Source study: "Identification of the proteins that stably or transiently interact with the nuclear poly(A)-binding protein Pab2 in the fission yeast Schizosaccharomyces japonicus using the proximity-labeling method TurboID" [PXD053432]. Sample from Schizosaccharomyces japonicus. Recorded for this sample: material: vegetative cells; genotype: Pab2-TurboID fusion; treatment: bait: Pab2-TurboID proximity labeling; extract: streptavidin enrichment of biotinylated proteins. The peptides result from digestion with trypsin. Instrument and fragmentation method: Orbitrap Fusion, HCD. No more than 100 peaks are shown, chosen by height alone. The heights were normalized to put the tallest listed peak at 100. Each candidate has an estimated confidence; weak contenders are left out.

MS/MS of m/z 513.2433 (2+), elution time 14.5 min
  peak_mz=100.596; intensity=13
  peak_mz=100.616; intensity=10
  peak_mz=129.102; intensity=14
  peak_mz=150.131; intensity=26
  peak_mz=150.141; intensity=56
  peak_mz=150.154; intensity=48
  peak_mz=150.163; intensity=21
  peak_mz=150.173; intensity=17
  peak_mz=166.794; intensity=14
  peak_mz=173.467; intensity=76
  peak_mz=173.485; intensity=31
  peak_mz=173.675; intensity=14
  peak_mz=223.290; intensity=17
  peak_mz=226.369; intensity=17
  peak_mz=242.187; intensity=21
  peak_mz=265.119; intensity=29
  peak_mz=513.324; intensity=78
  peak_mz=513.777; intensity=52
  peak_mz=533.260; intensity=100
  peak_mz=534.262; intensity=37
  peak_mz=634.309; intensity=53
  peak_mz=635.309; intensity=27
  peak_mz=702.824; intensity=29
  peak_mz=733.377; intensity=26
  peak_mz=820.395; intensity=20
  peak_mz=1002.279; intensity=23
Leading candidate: EYVTPDSSK
ID confidence: 90%
Mods: none
Theoretical neutral mass: 1024.4713 Da
Error: +0.7 ppm
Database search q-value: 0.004
Source protein: Hsp9-like protein (hsp9, B6JV23)
Position in protein: 15-23
Taxon: Schizosaccharomyces japonicus
Order not fixed by the main ion series: E1-Y2, P5-K9
Peak labels: 129.102 is y1-H2O | 265.119 is a2 | 533.260 is y5 | 534.262 is y5 13C | 634.309 is y6 | 635.309 is y6 13C | 733.377 is y7